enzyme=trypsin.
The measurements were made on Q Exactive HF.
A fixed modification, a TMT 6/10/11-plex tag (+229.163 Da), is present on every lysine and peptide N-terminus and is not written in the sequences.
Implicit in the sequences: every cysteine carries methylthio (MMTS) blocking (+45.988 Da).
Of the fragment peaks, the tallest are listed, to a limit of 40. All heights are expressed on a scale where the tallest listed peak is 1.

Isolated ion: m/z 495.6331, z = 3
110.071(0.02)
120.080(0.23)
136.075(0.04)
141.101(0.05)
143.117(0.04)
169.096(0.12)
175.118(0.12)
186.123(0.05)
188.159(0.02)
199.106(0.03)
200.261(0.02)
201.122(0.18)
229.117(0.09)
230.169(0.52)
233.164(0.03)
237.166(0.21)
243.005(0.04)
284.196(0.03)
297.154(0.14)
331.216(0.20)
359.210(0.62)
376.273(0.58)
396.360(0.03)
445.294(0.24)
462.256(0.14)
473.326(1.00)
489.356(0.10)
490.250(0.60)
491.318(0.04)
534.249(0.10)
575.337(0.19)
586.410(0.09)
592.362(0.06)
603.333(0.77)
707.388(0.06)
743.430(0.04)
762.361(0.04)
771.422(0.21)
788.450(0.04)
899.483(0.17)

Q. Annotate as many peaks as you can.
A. {"376.273": "y(1) +K", "473.326": "y(2) +P", "237.166": "y(2)++", "586.410": "y(3) +L", "359.210": "b(1) +E", "490.250": "b(2) +M", "603.333": "b(3) +I", "771.422": "b(5) +PA", "899.483": "b(6) +Q", "331.216": "a(1)", "462.256": "a(2)", "575.337": "a(3)", "743.430": "a(5)", "141.101": "int. PA-CO", "169.096": "int. PA", "297.154": "int. PAQ", "230.169": "whole tag"}

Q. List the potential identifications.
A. EMIPAQLPK 99%

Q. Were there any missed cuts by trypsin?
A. Zero missed sites.

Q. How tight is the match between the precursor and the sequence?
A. Error in ppm: -4.3 (calculated m/z 495.6352).